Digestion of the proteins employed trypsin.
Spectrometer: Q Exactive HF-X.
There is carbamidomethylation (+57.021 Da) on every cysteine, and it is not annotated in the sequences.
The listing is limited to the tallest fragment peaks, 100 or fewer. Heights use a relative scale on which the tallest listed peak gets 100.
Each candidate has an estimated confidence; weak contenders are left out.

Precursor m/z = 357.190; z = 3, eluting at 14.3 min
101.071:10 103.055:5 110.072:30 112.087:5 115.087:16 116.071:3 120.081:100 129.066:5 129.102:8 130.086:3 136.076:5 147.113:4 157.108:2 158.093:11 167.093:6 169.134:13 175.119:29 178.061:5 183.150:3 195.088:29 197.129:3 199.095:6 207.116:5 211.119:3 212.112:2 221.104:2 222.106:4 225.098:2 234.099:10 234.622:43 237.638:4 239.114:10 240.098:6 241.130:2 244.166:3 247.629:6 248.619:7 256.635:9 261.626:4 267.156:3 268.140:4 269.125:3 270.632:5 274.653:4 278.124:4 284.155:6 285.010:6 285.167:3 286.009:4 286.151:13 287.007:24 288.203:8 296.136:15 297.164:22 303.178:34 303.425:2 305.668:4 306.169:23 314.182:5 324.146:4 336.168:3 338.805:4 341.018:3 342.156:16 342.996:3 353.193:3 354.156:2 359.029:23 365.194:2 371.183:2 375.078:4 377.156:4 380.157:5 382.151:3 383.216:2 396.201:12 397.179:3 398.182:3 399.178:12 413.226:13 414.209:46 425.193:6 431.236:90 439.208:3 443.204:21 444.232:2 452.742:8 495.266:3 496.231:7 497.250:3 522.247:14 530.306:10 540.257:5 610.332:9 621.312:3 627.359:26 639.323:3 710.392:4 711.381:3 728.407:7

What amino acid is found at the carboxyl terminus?
Arginine, R.

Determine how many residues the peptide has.
The peptide is 9 residues long.

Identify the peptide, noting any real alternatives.
FGHTPVQQR (prob. 0.99)

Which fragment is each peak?
175.119 → y1
303.178 → y2
431.236 → y3
530.306 → y4
627.359 → y5
314.182 → y5++
728.407 → y6
342.156 → b3
443.204 → b4
222.106 → b4++
540.257 → b5
270.632 → b5++
639.323 → b6
157.108 → y1-H2O
158.093 → y1-NH3
285.167 → y2-H2O
286.151 → y2-NH3
413.226 → y3-H2O
414.209 → y3-NH3
610.332 → y5-NH3
305.668 → y5-NH3++
710.392 → y6-H2O
711.381 → y6-NH3
452.742 → y8-H2O++
324.146 → b3-H2O
425.193 → b4-H2O
522.247 → b5-H2O
261.626 → b5-H2O++
621.312 → b6-H2O
167.093 → internal-GH-CO
169.134 → internal-PV-CO
195.088 → internal-GH
197.129 → internal-PV
211.119 → internal-HT-CO
221.104 → internal-HT-H2O
239.114 → internal-HT
278.124 → internal-GHT-H2O
296.136 → internal-GHT
336.168 → internal-HTP
101.071 → Imm-Q
110.072 → Imm-H
112.087 → Imm-R-NH3
120.081 → Imm-F

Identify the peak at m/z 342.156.
m/z 342.156 is assigned as b3, that is, the first 3 residues (FGH), charge 1+.

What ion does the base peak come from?
Ion Imm-F is the peak at m/z 120.081: the immonium ion of phenylalanine.

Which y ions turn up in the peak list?
y1, y2, y3, y4, y5 and y6.

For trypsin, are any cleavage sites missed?
Missed sites: 0.